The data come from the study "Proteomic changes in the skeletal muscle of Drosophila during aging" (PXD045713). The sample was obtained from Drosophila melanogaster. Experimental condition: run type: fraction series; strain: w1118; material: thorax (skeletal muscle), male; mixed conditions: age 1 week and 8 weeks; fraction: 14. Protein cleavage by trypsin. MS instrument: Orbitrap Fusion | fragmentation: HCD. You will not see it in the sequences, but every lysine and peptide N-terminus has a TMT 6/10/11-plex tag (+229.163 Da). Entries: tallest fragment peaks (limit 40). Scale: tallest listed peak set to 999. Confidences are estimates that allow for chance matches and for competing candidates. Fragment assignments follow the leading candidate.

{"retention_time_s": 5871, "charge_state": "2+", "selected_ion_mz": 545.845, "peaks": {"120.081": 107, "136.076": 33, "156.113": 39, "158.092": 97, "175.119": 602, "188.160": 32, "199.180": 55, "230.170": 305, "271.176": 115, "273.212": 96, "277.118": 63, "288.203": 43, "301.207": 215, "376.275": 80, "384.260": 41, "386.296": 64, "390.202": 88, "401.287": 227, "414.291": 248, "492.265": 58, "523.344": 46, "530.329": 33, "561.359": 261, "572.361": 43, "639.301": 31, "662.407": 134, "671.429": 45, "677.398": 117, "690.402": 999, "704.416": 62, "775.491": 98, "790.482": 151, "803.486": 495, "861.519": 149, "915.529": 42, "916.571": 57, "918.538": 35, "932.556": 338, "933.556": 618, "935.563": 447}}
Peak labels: 120.081: imm(F), 158.092: y1-17, 175.119: y1, 230.170: cleaved tag, 271.176: y2-17, 273.212: a1, 277.118: int(FE), 288.203: y2, 301.207: b1, 384.260: y3-17, 386.296: a2, 390.202: int(IFE), 401.287: y3, 414.291: b2, 530.329: y4, 561.359: b3, 662.407: a4, 677.398: y5, 690.402: b4, 775.491: a5, 790.482: y6, 803.486: b5, 916.571: b6
Shortlist: {"AIFELIR": 0.80, "AIFELLR": 0.15}
The sequence fits with Ile and with Leu.